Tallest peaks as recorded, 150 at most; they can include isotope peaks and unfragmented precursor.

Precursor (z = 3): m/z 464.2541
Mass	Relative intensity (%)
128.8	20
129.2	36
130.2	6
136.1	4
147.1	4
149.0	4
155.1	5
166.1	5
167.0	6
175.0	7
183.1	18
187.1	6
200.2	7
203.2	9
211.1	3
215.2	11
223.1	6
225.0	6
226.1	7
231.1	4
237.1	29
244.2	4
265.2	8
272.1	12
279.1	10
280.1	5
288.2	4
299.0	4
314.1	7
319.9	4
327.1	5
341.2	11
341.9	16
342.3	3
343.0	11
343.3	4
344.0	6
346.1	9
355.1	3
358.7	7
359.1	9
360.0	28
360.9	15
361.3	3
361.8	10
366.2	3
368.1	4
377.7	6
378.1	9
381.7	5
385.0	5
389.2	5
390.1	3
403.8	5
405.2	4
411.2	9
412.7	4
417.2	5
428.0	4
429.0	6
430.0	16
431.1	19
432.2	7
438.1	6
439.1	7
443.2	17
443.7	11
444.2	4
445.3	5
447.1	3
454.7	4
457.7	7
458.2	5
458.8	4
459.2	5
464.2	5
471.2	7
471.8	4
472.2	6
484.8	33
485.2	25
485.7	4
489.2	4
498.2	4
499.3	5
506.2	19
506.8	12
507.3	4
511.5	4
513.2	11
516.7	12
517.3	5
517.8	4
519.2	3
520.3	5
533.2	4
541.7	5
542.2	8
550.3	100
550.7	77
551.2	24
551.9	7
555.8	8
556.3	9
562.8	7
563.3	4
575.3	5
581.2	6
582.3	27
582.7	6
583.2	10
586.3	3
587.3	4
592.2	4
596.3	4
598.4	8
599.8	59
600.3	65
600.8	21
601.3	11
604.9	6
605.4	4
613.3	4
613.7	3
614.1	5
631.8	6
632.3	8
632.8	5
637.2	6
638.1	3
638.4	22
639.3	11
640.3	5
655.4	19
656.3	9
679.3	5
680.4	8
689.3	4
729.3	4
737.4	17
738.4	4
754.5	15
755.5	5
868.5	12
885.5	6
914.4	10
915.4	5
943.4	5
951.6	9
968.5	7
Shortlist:
- KVMM[Oxidation]MVGGLRPR, fairly high
Calculated mass: 1389.7407 Da | Mass error: -0.2 ppm
Fragment annotation: {"175.0": "y1", "272.1": "y2", "341.2": "b3-H2O", "359.1": "b3", "378.1": "y7(2+)", "411.2": "y3-NH3", "443.2": "y8(2+)", "506.2": "b4", "516.7": "y9(2+)", "582.3": "y10(2+)", "598.4": "y5", "599.8": "b11-H2O(2+)", "632.3": "y11(2+)", "637.2": "b5", "655.4": "y6", "656.3": "y6 iso1", "754.5": "y7", "755.5": "y7 iso1", "885.5": "y8"}

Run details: Sample source (organism): Trichodesmium erythraeum IMS101. Sample conditions: strain: IMS101. The peptides come from proteins digested with trypsin. Spectra were acquired on Orbitrap Fusion. MS2 resolution: low (0.5 m/z tolerance).